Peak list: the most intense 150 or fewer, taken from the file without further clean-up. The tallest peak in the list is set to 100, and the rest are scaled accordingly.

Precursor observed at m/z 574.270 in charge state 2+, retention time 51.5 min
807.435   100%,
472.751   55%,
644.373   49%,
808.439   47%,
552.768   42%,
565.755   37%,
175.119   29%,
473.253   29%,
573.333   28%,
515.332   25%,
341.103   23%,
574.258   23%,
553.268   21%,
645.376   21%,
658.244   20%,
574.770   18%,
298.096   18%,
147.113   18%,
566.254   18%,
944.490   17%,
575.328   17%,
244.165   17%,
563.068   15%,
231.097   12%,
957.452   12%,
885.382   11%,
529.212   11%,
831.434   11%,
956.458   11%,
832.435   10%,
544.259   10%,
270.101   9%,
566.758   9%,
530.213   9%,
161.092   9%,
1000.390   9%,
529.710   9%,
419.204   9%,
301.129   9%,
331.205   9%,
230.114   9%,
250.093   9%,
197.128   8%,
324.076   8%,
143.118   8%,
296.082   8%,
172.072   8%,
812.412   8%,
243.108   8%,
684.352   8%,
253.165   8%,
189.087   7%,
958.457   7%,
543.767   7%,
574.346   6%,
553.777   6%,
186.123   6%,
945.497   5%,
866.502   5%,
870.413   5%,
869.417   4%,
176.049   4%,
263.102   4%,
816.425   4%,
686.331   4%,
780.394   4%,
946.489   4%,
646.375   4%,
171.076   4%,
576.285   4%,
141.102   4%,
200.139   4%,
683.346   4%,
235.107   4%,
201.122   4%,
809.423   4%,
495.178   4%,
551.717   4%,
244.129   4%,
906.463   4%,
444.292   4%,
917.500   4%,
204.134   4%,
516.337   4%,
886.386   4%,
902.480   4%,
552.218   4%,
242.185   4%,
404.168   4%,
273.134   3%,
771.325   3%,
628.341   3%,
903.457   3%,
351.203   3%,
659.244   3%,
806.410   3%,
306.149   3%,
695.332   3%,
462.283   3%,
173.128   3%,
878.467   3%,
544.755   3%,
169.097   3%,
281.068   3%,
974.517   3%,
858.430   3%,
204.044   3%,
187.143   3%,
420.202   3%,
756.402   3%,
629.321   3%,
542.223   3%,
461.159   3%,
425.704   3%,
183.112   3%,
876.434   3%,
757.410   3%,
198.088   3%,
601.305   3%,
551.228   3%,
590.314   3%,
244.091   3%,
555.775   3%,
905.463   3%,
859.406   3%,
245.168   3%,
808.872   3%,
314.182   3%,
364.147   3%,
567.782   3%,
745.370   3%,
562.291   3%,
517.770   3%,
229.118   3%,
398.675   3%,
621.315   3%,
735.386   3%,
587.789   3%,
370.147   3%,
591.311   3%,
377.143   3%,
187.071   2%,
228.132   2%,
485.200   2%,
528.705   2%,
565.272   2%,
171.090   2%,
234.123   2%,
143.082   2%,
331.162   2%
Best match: [+43.0058]-C[+57.0215]HYEALGVR
Probability correct: 0.99
Modifications: carbamylation on the N-terminus and carbamidomethylation on C1 | Bonds covered: 7 of 8 | Source protein: DnaJ homolog subfamily C member 21 (DNAJC21, Q5F1R6) | Location: 3-11 | Precursor neutral mass: 1146.525 Da
Assigned peaks: 175.12: y(1) +R; 331.21: y(3) +GV; 444.29: y(4) +L; 515.33: y(5) +A; 644.37: y(6) +E; 807.44: y(7) +Y; 944.49: y(8) +H; 472.75: y(8) 2+; 204.04: b(1) +[+43.0058]-C[+57.0215]; 341.10: b(2) +H; 314.18: y(3)-NH3; 176.05: a(1); 565.76: prec-NH3 2+; 364.15: internal YEA; 473.25: y(8) 2+ isotope; 516.34: y(5) isotope; 566.25: prec-NH3 2+ isotope; 566.76: prec-NH3 2+ 2nd isotope; 645.38: y(6) isotope; 646.38: y(6) 2nd isotope; 808.44: y(7) isotope; 945.50: y(8) isotope

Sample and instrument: The sample was sourced from Homo sapiens. The sample: strain: NB4; material: cells; medium: RPMI-1640; method: label-free nanoLC-MS/MS, Q Exactive, Top10 HCD. Proteins were digested with trypsin. Fragmentation used: HCD.